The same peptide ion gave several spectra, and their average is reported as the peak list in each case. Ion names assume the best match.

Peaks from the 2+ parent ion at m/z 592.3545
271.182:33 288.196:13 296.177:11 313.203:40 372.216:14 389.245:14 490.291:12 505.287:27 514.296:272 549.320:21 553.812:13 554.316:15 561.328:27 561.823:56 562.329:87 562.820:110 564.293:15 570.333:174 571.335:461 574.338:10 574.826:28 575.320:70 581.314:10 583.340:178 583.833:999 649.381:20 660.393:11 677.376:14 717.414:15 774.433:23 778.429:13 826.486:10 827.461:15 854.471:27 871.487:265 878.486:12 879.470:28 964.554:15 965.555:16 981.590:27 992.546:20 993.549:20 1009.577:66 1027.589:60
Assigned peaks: y2 +LR 288.196, y3 +T 389.245, y4 +T 490.291, y6 +GI 660.393, y7 +G 717.414, y8 +G 774.433, y9 +P 871.487, y10 +R 1027.589, y10^2 514.296, b2 +RR 313.203, b6 581.314, b10 1009.577, b10^2 505.287, y3-NH3 372.216, y9-NH3 854.471, b2-NH3 296.177, b6-NH3 564.293, b7-NH3 677.376, b8-NH3 778.429, b9-H2O 878.486, b9-NH3 879.470, b10-NH3 992.546, a10 981.590, p-H2O^2 583.340, p-NH3^2 583.833, b10-NH3 isotope 993.549
Match: RRPGGGITTLR
ID confidence: very strong, 99%
PTMs: none; Matched intensity: 65%; Backbone bonds with an ion: 10 of 10; Protein: Phosphoenolpyruvate carboxylase 1 (PEP1, P04711); Protein positions: 763-773; Protein's organism: Zea mays; Residues whose order the peaks leave open: none

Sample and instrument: The biological material was derived from Zea mays. Fragmentation method: CID.